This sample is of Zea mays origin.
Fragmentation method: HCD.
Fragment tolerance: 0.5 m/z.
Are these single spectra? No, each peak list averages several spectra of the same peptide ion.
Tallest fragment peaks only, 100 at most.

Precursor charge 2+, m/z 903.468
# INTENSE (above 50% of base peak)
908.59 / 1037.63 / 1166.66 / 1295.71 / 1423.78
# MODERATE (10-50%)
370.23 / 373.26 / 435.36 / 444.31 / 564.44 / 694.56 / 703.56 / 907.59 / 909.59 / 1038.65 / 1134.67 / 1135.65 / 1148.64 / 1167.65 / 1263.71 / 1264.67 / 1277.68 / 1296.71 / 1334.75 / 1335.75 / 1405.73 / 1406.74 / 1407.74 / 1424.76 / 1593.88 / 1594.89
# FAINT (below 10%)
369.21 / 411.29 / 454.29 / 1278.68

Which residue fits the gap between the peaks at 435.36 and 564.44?
Observed 129.08, residue mass 129.04, matched to glutamate (E).

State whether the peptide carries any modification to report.
No, none.

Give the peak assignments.
y3 435.36 | y4 564.44 | y12-H2O++ 703.56 | y8 908.59 | y8 iso1 909.59 | y9 1037.63 | y9 iso1 1038.65 | y10-H2O 1148.64 | y10 1166.66 | y10 iso1 1167.65 | y11-H2O 1277.68 | y11 1295.71 | y11 iso1 1296.71 | y12-H2O 1405.73 | y12-NH3 1406.74 | y12-NH3 iso1 1407.74 | y12 1423.78 | y12 iso1 1424.76 | y14 1593.88 | y14 iso1 1594.89

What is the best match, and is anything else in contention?
VIGLQEEEGSSLEFLR [99%]